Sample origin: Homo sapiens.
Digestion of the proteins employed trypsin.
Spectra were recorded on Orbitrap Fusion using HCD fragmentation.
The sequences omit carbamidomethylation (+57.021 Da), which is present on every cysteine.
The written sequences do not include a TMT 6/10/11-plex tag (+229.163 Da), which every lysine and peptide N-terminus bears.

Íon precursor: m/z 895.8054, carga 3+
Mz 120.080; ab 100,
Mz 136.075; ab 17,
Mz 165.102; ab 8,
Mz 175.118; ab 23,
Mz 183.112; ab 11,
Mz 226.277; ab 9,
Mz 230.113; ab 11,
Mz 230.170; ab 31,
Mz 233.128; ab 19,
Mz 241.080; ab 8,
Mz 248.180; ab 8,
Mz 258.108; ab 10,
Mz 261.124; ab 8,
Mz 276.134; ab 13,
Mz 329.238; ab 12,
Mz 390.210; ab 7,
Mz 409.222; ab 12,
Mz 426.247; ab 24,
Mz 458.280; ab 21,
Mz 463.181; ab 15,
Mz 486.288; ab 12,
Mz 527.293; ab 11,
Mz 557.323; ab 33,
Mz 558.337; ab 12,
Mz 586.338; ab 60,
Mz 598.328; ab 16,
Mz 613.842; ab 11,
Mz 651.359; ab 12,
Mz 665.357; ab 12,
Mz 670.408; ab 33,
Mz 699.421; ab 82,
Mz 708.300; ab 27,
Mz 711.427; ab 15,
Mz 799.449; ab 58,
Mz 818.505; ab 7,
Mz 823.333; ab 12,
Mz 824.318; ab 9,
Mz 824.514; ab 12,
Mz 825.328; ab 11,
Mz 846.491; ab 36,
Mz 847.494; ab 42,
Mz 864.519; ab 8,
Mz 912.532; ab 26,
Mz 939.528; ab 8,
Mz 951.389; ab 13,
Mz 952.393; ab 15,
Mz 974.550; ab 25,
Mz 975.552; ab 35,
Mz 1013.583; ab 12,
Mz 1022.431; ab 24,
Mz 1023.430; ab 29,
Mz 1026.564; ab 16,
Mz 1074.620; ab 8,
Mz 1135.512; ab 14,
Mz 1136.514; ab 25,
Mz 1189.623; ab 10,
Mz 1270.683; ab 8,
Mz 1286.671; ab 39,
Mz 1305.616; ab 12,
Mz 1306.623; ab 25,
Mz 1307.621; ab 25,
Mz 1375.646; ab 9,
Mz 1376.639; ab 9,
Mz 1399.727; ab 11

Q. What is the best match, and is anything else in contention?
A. QQAIELTQEEPYSDIIATPGPR, firm, 99%

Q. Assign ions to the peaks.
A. 136.08 [immonium Y]; 165.10 [y3(2+)]; 175.12 [y1]; 230.17 [whole tag]; 409.22 [y4-17]; 426.25 [y4]; 463.18 [PYSD internal]; 486.29 [b2]; 527.29 [y5]; 557.32 [b3]; 598.33 [y6]; 670.41 [b4]; 711.43 [y7]; 799.45 [b5]; 912.53 [b6]; 939.53 [y9]; 1013.58 [b7]; 1026.56 [y10]; 1189.62 [y11]; 1270.68 [b9]; 1286.67 [y12]; 1399.73 [b10]

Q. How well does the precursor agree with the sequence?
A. Against the calculated m/z of 895.8026, the error is +3.1 ppm.

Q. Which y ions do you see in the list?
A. y1, y3, y4, y5, y6, y7, y9, y10, y11 and y12.

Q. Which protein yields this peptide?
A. Double-strand-break repair protein rad21 homolog (RAD21, O60216), residues 606 to 627.

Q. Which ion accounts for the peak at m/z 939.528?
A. m/z 939.528 is assigned as y9, that is, the last 9 residues (DIIATPGPR), charge 1+.